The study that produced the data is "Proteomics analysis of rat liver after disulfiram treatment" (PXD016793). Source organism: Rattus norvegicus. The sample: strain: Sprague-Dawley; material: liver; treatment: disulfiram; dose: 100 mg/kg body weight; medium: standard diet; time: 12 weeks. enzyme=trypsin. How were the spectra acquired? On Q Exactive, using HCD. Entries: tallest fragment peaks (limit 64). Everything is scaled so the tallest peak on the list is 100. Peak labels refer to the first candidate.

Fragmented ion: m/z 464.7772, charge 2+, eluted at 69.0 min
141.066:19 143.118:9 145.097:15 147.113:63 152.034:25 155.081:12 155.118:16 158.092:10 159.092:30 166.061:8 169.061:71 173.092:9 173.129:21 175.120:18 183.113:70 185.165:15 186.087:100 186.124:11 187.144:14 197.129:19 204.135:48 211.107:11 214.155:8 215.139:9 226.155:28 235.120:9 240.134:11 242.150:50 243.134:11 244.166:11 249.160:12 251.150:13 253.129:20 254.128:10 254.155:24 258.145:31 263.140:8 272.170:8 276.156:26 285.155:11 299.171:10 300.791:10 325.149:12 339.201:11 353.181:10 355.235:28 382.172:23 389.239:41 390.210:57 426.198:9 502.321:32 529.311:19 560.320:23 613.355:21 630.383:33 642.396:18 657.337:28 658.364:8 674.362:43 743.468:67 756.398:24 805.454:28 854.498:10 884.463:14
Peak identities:
  147.11 y1
  276.16 y2
  389.24 y3
  502.32 y4
  630.38 y5
  743.47 y6
  186.09 b2
  299.17 b3
  258.15 y2-H2O
  613.36 y5-NH3
  854.50 y7-NH3
  169.06 b2-NH3
  158.09 a2
  355.24 LQI internal
ID: GQLQILEK
Certainty: 99%
Mods: none
Theoretical neutral mass: 927.5389 Da
Explained intensity: 36%
Organism: Rattus norvegicus
Order not shown by the fragments: G1-Q2